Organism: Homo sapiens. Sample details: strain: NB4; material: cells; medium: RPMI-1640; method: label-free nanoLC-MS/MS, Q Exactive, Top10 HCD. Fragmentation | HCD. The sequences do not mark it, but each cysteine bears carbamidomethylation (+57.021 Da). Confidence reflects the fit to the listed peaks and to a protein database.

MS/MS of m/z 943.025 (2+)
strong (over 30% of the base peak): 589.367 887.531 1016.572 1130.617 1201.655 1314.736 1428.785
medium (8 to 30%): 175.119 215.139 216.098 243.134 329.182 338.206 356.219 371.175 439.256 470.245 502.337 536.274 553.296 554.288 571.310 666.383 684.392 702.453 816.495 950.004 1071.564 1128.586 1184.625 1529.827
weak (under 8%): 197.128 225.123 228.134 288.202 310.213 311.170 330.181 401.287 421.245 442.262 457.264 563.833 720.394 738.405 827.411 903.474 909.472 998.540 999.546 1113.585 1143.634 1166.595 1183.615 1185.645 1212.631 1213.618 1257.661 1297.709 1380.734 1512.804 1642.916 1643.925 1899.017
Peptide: EILTNLANEANISTLLR
Estimated confidence: 99%
PTMs: none | Formula: C81H141N23O28 | Calculated mass: 1884.0316 Da | Share of listed intensity explained: 79% | Bonds covered: 15 of 16 | Protein: AP-3 complex subunit beta-1 (AP3B1, O00203) | Residues: 391-407 | Protein's organism: Homo sapiens
Peak labels:
- 175.119: y1 +R
- 288.202: y2 +L
- 401.287: y3 +L
- 502.337: y4 +T
- 589.367: y5 +S
- 702.453: y6 +I
- 816.495: y7 +N
- 887.531: y8 +A
- 1016.572: y9 +E
- 1130.617: y10 +N
- 1201.655: y11 +A
- 1314.736: y12 +L
- 1428.785: y13 +N
- 1529.827: y14 +T
- 1642.916: y15 +L
- 243.134: b2 +EI
- 356.219: b3 +L
- 457.264: b4 +T
- 571.310: b5 +N
- 684.392: b6 +L
- 999.546: y9-NH3
- 1113.585: y10-NH3
- 1184.625: y11-NH3
- 1297.709: y12-NH3
- 1512.804: y14-NH3
- 225.123: b2-H2O
- 338.206: b3-H2O
- 439.256: b4-H2O
- 553.296: b5-H2O
- 554.288: b5-NH3
- 666.383: b6-H2O
- 738.405: b7-NH3
- 215.139: a2
- 216.098: int TN
- 228.134: int NL
- 311.170: int LTN-H2O
- 329.182: int LTN
- 1643.925: y15 isotope